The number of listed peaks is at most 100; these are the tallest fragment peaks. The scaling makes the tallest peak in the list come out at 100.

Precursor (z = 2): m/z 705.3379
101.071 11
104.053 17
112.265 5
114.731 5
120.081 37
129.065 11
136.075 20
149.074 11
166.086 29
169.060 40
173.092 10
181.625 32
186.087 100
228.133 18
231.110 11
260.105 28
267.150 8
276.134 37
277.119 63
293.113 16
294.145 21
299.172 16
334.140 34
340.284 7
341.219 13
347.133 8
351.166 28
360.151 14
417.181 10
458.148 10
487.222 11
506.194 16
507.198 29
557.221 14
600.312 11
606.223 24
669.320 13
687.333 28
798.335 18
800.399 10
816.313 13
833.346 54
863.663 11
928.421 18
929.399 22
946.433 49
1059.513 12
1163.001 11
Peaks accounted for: 101.07 [imm. Q], 104.05 [imm. M], 120.08 [imm. F], 166.09 [y1], 186.09 [GQ internal], 228.13 [LN internal], 260.11 [b2], 276.13 [y2-H2O], 277.12 [y2-NH3], 294.15 [y2], 299.17 [IGQ internal], 334.14 [y3-NH3], 341.22 [LNL internal], 347.13 [b3], 351.17 [y3], 360.15 [QSSG internal], 606.22 [b6], 816.31 [b8-NH3], 833.35 [b8], 928.42 [b9-H2O], 929.40 [b9-NH3], 946.43 [b9], 1059.51 [b10]
Peptide: MQSSGDLNLIGQF
Certainty: 0.99
Other contenders: none close
Elemental formula: C60H96N16O21S
Precursor mass error: -3.1 ppm
Matched intensity: 64%
Observed mass: 1408.661 Da

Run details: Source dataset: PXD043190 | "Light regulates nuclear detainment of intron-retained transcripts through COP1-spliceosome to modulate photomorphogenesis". This sample is of Arabidopsis thaliana origin. Sample conditions: genotype: DCS2 overexpression (YFP tag); treatment: immunoprecipitation bait DCS2 (YFP tag). Digestion protease: trypsin. MS/MS on Orbitrap Fusion, fragmentation by HCD.